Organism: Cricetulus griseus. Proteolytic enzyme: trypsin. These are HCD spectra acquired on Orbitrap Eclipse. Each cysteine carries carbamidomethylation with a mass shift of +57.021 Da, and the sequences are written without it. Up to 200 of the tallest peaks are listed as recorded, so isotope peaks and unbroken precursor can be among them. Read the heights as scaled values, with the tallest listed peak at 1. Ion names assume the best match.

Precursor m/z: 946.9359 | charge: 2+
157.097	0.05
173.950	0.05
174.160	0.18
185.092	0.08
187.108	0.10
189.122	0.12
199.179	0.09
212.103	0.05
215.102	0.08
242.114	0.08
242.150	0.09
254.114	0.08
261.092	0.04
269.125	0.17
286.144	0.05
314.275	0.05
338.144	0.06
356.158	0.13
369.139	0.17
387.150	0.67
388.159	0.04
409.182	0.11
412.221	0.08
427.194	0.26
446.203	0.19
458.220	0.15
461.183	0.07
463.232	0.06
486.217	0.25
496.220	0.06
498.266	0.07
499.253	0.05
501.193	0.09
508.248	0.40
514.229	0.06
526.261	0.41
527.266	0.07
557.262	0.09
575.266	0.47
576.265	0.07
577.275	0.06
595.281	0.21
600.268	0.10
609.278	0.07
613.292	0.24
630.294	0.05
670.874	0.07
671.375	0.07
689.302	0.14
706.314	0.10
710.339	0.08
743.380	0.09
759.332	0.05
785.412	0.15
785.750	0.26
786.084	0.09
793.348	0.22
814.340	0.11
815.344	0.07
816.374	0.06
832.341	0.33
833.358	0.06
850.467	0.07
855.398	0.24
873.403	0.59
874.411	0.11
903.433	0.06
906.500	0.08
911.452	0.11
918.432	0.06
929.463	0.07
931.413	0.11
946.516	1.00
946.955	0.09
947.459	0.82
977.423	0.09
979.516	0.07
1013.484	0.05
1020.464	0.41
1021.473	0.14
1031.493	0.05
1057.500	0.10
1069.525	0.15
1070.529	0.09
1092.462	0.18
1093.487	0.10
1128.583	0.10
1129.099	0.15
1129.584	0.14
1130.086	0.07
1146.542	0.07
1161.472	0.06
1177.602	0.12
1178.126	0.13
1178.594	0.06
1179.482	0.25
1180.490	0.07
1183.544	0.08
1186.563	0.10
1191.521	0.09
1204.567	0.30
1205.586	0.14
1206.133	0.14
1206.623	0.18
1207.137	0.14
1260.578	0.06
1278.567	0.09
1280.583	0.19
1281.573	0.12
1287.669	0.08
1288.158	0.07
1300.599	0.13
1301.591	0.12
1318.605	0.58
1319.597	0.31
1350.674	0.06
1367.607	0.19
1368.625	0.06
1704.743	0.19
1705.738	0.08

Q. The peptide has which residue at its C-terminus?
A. Alanine [A].

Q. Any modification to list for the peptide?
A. None.

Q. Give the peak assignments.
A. [(157.097, "internal SP-CO"), (185.092, "internal SP"), (187.108, "internal VS"), (189.122, "y2"), (212.103, "b3"), (215.102, "internal DV"), (242.114, "internal PGS"), (269.125, "b4"), (286.144, "y3-H2O"), (338.144, "b5-H2O"), (356.158, "b5"), (387.150, "internal PSSD"), (409.182, "b6-H2O"), (412.221, "internal PGSAV"), (427.194, "b6"), (446.203, "internal PSFN"), (486.217, "internal PSSDV"), (498.266, "a7"), (499.253, "internal PGSAVS"), (508.248, "b7-H2O"), (526.261, "b7"), (527.266, "b7 isotope"), (557.262, "y6-H2O"), (575.266, "y6"), (576.265, "y6 isotope"), (595.281, "b8-H2O"), (613.292, "b8"), (689.302, "y7"), (706.314, "internal PYPSFN"), (710.339, "b9"), (855.398, "b10-H2O"), (873.403, "b10"), (874.411, "b10 isotope"), (1020.464, "y10"), (1021.473, "y10 isotope"), (1057.500, "b12"), (1183.544, "y11"), (1186.563, "b13-H2O"), (1204.567, "b13"), (1280.583, "y12"), (1300.599, "b14-H2O"), (1301.591, "b14-H2O isotope"), (1318.605, "b14"), (1367.607, "y13"), (1704.743, "b18"), (1705.738, "b18 isotope")]

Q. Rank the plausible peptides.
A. GGPGSAVSPYPSFNPSSDVA, probability 0.99